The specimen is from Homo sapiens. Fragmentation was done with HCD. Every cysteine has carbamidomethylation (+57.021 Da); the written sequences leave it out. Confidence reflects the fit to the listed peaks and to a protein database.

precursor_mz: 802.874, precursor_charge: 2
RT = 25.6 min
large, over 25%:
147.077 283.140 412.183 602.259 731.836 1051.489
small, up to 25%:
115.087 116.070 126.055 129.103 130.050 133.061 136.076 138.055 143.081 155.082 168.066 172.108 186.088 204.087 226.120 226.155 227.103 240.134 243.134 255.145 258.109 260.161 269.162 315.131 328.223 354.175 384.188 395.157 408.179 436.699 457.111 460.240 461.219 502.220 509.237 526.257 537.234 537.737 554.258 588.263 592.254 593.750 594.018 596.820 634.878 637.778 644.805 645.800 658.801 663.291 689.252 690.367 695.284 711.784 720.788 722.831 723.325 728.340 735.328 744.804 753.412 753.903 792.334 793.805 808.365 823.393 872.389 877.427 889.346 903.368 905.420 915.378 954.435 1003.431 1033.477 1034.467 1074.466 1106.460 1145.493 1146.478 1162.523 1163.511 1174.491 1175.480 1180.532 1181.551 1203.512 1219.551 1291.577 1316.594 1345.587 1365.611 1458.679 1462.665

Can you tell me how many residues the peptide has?
15 residues in total.

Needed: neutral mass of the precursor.
It comes to 1603.733 Da, via (m/z − 1.00728) × 2.

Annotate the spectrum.
a2 at 115.087; y1-17 at 130.050; b2 at 143.081; y1 at 147.077; internal APG at 226.120; b3 at 240.134; y2-17 at 243.134; y2 at 260.161; internal PGQ at 283.140; internal GQE at 315.131; internal APGQ at 354.175; internal PGQE at 412.183; y4 at 460.240; internal PGQEP at 509.237; b6-17 at 537.234; b6 at 554.258; internal PPEHM at 592.254; y11-18(2+) at 645.800; internal PPEHMA at 663.291; internal PEHMAE at 695.284; y13-18(2+) at 722.831; y13-17(2+) at 723.325; y6 at 728.340; y13(2+) at 731.836; y8 at 954.435; y9-18 at 1033.477; y9-17 at 1034.467; y9 at 1051.489; y10-18 at 1162.523; y10-17 at 1163.511; y10 at 1180.532; b13 at 1345.587; y12 at 1365.611; b14 at 1458.679; y13 at 1462.665

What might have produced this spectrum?
AAPGQEPPEHMAELQ
Estimated probability: 99%
Lower-ranked matches: -

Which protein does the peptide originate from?
Sulfhydryl oxidase 1 (QSOX1, O00391), residues 615 to 629.

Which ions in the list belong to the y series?
y1, y2, y4, y6, y8, y9, y10, y12 and y13.